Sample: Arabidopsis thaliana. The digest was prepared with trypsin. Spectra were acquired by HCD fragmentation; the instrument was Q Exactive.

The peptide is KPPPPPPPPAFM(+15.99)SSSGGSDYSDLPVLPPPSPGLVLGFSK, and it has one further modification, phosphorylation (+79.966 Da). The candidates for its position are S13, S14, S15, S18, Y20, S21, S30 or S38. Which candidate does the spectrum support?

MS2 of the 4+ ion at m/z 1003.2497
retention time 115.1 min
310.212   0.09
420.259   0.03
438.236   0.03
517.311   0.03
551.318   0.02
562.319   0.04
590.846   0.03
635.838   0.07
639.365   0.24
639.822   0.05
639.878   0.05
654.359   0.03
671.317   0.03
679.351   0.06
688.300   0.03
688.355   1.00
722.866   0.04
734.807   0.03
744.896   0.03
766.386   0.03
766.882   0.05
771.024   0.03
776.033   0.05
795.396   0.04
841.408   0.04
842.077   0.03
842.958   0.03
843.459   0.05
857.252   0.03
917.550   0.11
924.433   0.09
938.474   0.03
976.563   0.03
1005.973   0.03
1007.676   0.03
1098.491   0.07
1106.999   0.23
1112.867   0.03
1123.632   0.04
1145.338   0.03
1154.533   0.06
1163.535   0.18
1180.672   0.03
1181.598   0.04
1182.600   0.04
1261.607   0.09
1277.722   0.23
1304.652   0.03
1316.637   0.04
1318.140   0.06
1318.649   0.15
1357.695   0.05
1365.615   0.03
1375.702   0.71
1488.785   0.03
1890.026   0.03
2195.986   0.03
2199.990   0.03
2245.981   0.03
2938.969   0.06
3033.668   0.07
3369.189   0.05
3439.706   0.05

Ion(s) y_4 at 438.236, y_5 at 551.318 and y_9 at 917.550: match for S30, no match for S38. The fragment evidence, y_13^2 at 688.355, b_22^2 at 1106.999 and y_13 at 1375.702, agrees with S30 but not with S21. Looking at y_13^2 at 688.355, b_22^2 at 1106.999 and y_13 at 1375.702, the match is with S30, not with Y20. With the modification at S30, the peptide reads KPPPPPPPPAFM(+15.99)SSSGGSDYSDLPVLPPPS(+79.97)PGLVLGFSK.

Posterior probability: 99%
Peak annotations:
- y_13^2, 688.355
- y_13, 1375.702
- y_13-98^2, 639.365
- b_22^2, 1106.999
- y_13-98, 1277.722
- b_23^2, 1163.535
- b_26^2+i, 1318.649
- y_9, 917.550
- int(LPV), 310.212
- b_19^2, 924.433
- b_25^2, 1261.607
- b_22-17^2, 1098.491
- b_12^2, 635.838
- b_23-18^2, 1154.533
- b_26^2, 1318.140
- b_13^2, 679.351
- y_12^2, 639.822
- b_13, 1357.695
- y_16^2+i, 843.459
- b_15^2+i, 766.882
- b_11, 1123.632
- b_11^2, 562.319
- y_11+i, 1182.600
- b_14^2, 722.866
- y_11, 1181.598
- b_15^2, 766.386
- y_14^2, 744.896
- b_5, 517.311
- y_12-98, 1180.672
- y_14, 1488.785
- y_16^2, 842.958
- b_10, 976.563
- b_22-17, 2195.986
- b_20^2, 1005.973
- b_4, 420.259
- y_4, 438.236
- y_12-98^2, 590.846
- y_5, 551.318